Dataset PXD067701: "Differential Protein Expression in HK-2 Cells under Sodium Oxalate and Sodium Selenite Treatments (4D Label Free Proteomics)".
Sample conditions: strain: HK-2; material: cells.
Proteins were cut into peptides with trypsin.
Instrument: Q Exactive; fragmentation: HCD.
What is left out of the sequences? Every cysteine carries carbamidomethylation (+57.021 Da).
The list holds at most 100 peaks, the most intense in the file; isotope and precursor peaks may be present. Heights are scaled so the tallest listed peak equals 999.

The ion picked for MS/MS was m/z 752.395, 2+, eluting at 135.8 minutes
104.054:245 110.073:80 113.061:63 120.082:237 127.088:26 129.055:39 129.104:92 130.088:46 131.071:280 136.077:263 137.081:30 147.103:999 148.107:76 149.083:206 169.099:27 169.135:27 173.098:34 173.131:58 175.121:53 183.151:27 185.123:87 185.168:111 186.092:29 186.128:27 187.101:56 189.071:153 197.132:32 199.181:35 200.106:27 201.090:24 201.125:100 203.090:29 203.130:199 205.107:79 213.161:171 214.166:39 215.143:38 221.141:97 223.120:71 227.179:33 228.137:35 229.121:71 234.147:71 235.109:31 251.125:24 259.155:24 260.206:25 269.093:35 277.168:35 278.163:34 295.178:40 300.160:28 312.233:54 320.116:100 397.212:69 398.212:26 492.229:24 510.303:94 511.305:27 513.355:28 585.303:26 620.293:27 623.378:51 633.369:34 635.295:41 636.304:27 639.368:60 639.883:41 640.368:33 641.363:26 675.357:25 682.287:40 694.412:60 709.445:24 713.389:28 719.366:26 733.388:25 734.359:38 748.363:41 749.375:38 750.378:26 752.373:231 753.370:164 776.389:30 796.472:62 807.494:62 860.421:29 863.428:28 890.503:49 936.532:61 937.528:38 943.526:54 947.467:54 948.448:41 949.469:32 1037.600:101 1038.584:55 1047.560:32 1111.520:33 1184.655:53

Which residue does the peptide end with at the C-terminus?
Residue: lysine (K).

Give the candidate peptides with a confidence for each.
MGMFTELAILYSK, probability 99%

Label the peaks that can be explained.
y2 234.147; y3 397.212; y4 510.303; y5 623.378; y6 694.412; y7 807.494; y8 936.532; y9 1037.600; y10 1184.655; b2 189.071; b3 320.116; y1-H2O 129.104; y1-NH3 130.088; M immonium 104.054; F immonium 120.082; Y immonium 136.077; Y immonium isotope 137.081; y3 isotope 398.212; y4 isotope 511.305; y8 isotope 937.528

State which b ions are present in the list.
b2 and b3.

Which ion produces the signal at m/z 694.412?
Assignment for m/z 694.412: y6, i.e. the last 6 residues (AILYSK), charge 1+.

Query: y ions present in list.
y2, y3, y4, y5, y6, y7, y8, y9 and y10.